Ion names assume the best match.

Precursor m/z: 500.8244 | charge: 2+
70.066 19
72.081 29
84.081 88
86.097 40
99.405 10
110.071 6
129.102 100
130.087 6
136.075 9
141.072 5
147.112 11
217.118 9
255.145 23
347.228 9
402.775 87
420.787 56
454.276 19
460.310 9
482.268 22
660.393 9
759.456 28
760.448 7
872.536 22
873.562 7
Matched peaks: y1 +K (147.112), y3 +SL (347.228), y4 +I (460.310), y6 +AE (660.393), y7 +V (759.456), y8 +L (872.536), y1-H2O (129.102), y1-NH3 (130.087), immonium V (72.081), immonium K-NH3 (84.081), immonium L/I (86.097)
Suggested sequence: KLVAEISLK
P(correct): 0.99
Competing matches: none found
PTMs: none
Calculated mass: 999.6328 Da
Precursor error: +1.4 ppm
Explained intensity: 56%
Bonds covered: 6 of 8
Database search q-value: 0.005
Measured neutral mass: 999.634 Da

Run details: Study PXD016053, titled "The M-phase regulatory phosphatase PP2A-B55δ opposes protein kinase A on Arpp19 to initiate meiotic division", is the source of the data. The sample is from Xenopus laevis. Cleavage enzyme: trypsin. Instrument for these spectra: Q Exactive Plus.